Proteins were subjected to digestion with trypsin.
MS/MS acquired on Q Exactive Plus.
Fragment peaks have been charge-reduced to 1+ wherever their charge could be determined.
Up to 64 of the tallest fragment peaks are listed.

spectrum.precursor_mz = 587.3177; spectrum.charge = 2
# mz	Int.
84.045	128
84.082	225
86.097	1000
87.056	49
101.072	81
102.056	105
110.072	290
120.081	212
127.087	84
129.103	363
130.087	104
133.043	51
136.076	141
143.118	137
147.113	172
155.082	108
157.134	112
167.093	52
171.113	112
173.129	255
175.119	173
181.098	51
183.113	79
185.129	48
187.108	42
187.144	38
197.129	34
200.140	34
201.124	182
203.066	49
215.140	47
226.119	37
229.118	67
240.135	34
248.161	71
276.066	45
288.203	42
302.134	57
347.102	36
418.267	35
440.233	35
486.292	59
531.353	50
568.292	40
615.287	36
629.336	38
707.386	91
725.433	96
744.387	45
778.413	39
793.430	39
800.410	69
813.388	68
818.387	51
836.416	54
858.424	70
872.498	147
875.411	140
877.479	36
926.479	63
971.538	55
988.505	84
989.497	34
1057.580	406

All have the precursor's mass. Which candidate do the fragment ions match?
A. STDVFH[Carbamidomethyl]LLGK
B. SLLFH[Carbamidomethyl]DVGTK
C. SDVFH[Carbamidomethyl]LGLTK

It's C: SDVFH[Carbamidomethyl]LGLTK. Matches among the b and y ions: 1 for A, 4 for B and 11 for C.

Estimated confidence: 0.90
Peak assignments: immonium K-NH3 = 84.082, immonium L/I = 86.097, immonium H = 110.072, immonium F = 120.081, y1-H2O = 129.103, y1-NH3 = 130.087, y1 = 147.113, b2 = 203.066, y2 = 248.161, b3 = 302.134, y4 = 418.267, y8(2+) = 486.292, y5 = 531.353, y6 = 725.433, b7 = 813.388, y7 = 872.498, b8 = 926.479